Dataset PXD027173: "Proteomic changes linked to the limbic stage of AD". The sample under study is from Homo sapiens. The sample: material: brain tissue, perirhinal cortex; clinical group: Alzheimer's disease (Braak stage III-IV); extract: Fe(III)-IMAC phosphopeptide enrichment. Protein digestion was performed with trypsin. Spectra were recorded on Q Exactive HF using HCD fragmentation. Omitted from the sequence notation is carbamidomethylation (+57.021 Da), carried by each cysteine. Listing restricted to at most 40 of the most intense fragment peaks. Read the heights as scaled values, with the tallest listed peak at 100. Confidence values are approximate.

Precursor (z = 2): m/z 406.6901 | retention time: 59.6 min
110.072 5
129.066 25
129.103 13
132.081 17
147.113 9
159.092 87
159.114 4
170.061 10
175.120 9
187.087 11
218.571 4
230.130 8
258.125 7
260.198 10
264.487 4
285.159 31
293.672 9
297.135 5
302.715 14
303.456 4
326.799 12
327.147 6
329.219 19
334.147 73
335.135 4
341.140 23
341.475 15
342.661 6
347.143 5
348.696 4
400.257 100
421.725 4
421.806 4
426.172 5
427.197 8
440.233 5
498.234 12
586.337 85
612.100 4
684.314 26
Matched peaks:
mz,ion
147.113,y1 +K
260.198,y2 +L
427.197,y3 +S[+79.9663]
498.234,y4 +A
684.314,y5 +W
342.661,y5++
129.066,b2 +GA
129.103,y1-H2O
329.219,y3-H3PO4
400.257,y4-H3PO4
586.337,y5-H3PO4
293.672,y5-H3PO4++
334.147,y5-NH3++
297.135,b3-H2O
230.130,int AW-CO
258.125,int AW
159.092,immonium W
Top hit: GAWAS[+79.9663]LK [99%]
Chemical formula: C34H54N9O12P
Calculated mass: 811.3630 Da
Intensity explained: 71%
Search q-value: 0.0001
Protein's organism: Homo sapiens
Measured neutral mass: 811.366 Da